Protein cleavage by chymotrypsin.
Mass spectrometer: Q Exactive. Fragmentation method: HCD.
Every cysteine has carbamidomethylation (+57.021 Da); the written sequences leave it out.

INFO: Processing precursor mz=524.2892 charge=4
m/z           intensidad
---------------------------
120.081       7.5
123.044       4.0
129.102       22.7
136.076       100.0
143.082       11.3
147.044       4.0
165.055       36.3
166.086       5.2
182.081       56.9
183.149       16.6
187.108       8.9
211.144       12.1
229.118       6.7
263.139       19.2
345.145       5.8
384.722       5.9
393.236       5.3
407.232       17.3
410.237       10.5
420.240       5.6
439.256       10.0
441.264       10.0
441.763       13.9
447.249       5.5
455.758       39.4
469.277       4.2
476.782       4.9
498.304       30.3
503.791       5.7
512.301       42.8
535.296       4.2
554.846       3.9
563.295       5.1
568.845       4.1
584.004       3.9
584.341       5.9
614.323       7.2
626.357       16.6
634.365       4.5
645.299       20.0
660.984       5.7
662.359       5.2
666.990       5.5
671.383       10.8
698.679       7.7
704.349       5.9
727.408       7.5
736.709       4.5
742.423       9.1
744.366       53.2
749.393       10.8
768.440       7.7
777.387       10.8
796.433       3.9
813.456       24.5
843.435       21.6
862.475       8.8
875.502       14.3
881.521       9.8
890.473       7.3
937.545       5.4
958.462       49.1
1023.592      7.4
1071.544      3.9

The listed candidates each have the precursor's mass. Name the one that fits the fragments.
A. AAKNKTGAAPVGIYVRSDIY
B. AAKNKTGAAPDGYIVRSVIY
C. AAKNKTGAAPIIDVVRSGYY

C, i.e. AAKNKTGAAPIIDVVRSGYY. The matched b and y ions number 7 for A, 8 for B and 19 for C.

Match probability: 0.99
Peak labels:
136.076	imm. Y
143.082	b2
182.081	y1
183.149	int PI-CO
211.144	int PI
229.118	int ID
345.145	y2
407.232	b9++
439.256	int PIID
447.249	b10-NH3++
455.758	b10++
503.791	b11-NH3++
512.301	b11++
568.845	b12++
584.004	b18+++
584.341	b18+++ M+1
626.357	b13++
645.299	y5
671.383	b7
742.423	b8
744.366	y6
796.433	b9-NH3
813.456	b9
843.435	y7
875.502	b18++
958.462	y8
1023.592	b11
1071.544	y9